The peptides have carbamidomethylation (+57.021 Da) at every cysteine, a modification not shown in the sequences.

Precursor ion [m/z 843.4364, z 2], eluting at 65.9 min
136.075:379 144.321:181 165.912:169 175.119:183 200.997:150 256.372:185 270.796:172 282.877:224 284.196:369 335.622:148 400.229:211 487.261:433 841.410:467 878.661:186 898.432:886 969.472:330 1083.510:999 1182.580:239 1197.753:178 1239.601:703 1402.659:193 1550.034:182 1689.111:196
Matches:
#1 GLLYGVNAGPQESPQR	0.99
Modifications: none | Backbone bonds with an ion: 10 of 15 | From protein: Clustered mitochondria protein homolog (si:ch211-166a6.5, A0A671VX12) | Residues: 493-508 | Protein's organism: Sparus aurata
Annotated peaks: 136.075 immonium Y, 175.119 y1, 284.196 b3, 400.229 y3, 487.261 y4, 841.410 y7, 898.432 y8, 969.472 y9, 1083.510 y10, 1182.580 y11, 1239.601 y12, 1402.659 y13

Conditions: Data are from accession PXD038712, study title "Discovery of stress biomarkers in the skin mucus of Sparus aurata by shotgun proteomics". Sampled organism(s): Sparus aurata. Sample details: material: skin mucus; treatment: hypoxia. Proteins were proteolysed with trypsin. Run on Q Exactive.